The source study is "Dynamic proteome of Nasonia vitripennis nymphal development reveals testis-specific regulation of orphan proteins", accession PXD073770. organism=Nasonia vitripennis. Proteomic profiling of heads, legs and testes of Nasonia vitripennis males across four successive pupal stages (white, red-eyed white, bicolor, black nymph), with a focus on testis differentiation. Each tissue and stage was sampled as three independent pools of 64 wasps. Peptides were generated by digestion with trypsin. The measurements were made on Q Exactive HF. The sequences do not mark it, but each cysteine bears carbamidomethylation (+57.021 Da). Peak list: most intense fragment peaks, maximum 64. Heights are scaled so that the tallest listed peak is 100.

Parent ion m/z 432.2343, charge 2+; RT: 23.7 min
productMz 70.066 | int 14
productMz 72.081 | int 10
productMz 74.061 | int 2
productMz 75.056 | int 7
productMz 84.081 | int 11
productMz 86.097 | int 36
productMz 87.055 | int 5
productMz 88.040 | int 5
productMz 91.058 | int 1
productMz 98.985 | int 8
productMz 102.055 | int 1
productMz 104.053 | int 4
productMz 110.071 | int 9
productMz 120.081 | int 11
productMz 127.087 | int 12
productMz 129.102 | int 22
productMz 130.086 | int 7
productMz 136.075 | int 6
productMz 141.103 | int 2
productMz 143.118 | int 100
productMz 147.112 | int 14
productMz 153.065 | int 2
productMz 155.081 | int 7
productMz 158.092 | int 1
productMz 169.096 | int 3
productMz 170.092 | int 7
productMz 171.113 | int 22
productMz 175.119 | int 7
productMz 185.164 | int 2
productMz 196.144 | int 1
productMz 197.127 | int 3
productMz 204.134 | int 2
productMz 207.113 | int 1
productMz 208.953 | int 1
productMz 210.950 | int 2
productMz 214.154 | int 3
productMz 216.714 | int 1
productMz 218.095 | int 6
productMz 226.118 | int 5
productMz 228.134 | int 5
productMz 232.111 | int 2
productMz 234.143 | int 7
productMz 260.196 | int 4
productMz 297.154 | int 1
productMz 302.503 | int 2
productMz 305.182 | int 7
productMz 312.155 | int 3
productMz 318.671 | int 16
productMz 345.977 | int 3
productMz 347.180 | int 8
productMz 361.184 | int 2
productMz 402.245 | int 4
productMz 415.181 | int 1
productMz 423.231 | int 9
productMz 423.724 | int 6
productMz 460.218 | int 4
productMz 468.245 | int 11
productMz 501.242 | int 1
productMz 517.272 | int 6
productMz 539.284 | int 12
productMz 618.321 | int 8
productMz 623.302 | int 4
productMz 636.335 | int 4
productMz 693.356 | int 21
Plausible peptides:
1. GIGPAYASK, 99%
Modifications: none
Mass error: -0.9 ppm
Explained intensity: 73%
Cleavages seen: 7 of 8
Species: Nasonia vitripennis
Measured neutral mass: 862.454 Da
Stretches of unproven order: G1-I2
Matched peaks: 70.066 (Imm-P), 84.081 (Imm-K-NH3), 86.097 (Imm-L/I), 127.087 (int(GP-CO)), 129.102 (y1-H2O), 130.086 (y1-NH3), 136.075 (Imm-Y), 141.103 (int(PA-CO)), 143.118 (a2), 147.112 (y1), 155.081 (int(GP)), 169.096 (int(PA)), 171.113 (b2), 226.118 (int(GPA)), 228.134 (b3), 234.143 (y2), 305.182 (y3), 318.671 (y6++), 347.180 (y7++), 423.231 (prec-H2O++), 423.724 (prec-NH3++), 468.245 (y4), 539.284 (y5), 618.321 (y6-H2O), 636.335 (y6), 693.356 (y7)